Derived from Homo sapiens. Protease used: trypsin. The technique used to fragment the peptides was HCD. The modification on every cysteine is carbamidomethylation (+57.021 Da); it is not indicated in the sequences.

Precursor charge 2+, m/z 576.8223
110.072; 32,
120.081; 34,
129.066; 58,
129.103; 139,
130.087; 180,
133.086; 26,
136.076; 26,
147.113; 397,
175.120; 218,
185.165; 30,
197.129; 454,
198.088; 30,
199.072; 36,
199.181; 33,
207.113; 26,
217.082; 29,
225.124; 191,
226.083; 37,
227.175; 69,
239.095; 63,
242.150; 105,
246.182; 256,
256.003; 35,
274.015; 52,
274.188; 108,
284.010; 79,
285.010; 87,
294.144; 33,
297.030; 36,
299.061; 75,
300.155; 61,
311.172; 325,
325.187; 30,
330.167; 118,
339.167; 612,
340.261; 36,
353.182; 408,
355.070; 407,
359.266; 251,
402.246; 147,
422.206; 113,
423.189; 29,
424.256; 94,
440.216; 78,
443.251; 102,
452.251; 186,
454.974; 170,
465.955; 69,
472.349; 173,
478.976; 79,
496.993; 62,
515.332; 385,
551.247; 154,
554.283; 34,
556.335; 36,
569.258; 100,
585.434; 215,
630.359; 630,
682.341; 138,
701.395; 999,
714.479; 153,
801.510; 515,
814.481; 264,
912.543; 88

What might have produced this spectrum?
[Gln->pyro-Glu]-QNLLADIQVR (confidence 99%)

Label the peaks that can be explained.
y1 = 175.120; y2 = 274.188; y3 = 402.246; y4 = 515.332; y5 = 630.359; y6 = 701.395; y7 = 814.481; b2 = 226.083; b3 = 339.167; b4 = 452.251; a2 = 198.088; a3 = 311.172; a4 = 424.256; LAD internal = 300.155

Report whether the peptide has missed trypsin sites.
No, none.

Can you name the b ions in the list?
b2, b3 and b4.